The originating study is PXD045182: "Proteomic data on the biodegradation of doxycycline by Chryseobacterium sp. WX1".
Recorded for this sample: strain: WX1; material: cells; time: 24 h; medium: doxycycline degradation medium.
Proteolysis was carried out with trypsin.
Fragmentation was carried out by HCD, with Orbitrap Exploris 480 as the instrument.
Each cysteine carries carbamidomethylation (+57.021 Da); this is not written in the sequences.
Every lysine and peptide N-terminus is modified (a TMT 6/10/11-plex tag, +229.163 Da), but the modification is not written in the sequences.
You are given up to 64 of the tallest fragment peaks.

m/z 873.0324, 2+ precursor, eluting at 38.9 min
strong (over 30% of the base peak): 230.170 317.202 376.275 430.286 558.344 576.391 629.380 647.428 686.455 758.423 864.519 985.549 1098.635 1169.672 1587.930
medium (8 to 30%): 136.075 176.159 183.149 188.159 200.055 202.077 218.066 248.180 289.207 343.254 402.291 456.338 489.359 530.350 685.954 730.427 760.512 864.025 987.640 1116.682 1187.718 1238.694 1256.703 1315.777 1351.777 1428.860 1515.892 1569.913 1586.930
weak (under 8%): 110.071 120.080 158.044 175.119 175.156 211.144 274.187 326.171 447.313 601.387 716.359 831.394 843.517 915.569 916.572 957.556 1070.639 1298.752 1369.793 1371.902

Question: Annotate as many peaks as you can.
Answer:
- 230.17: cleaved tag
- 289.21: a(1)
- 317.20: b(1)
- 376.28: y(1)
- 402.29: a(2)
- 430.29: b(2)
- 489.36: y(2)
- 530.35: a(3)
- 558.34: b(3)
- 576.39: y(3)
- 601.39: a(4)
- 629.38: b(4)
- 647.43: y(4)
- 730.43: a(5)
- 758.42: b(5)
- 760.51: y(5)
- 864.03: precursor-H2O++
- 864.52: precursor-NH3++
- 957.56: a(7)
- 985.55: b(7)
- 987.64: y(7)
- 1070.64: a(8)
- 1098.64: b(8)
- 1116.68: y(8)
- 1169.67: b(9)
- 1187.72: y(9)
- 1238.69: b(10)-H2O
- 1256.70: b(10)
- 1298.75: y(10)-NH3
- 1315.78: y(10)
- 1351.78: b(11)-H2O
- 1369.79: b(11)
- 1428.86: y(11)

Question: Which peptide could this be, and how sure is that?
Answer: SLQAELNLASIK
Conf.: 0.99
Competing matches: none

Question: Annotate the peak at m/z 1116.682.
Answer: Ion y(8) is the peak at m/z 1116.682: the last 8 residues (ELNLASIK), charge 1+.

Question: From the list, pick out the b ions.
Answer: b1, b2, b3, b4, b5, b7, b8, b9, b10 and b11.

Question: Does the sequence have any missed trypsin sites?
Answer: None present.

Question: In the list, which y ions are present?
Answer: y1, y2, y3, y4, y5, y7, y8, y9, y10 and y11.